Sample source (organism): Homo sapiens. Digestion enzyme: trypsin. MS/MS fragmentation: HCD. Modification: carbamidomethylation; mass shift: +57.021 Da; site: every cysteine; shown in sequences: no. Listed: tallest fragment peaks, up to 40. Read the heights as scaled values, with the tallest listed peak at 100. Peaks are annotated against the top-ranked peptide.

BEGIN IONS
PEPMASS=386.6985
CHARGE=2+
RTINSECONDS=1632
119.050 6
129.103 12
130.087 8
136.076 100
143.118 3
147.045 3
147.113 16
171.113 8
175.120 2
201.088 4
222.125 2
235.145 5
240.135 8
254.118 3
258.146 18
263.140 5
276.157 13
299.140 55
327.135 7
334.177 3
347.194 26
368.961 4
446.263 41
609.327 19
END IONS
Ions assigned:
  147.113 y1 +K
  276.157 y2 +E
  347.194 y3 +A
  446.263 y4 +V
  609.327 y5 +Y
  327.135 b2 +YY
  129.103 y1-H2O
  130.087 y1-NH3
  258.146 y2-H2O
  299.140 a2
  143.118 int VA-CO
  171.113 int VA
  201.088 int AE
  235.145 int YV-CO
  263.140 int YV
  334.177 int YVA
  136.076 immonium Y
Ranking:
1. YYVAEK | 99%
Modifications: none | Molecular formula: C37H53N7O11 | Explained intensity: 93% | Cleavages seen: 5 of 5 | Protein match: Tyrosine-protein kinase ITK/TSK (ITK, Q08881) | Position in protein: 305-310 | Organism: Homo sapiens | Observed mass: 771.382 Da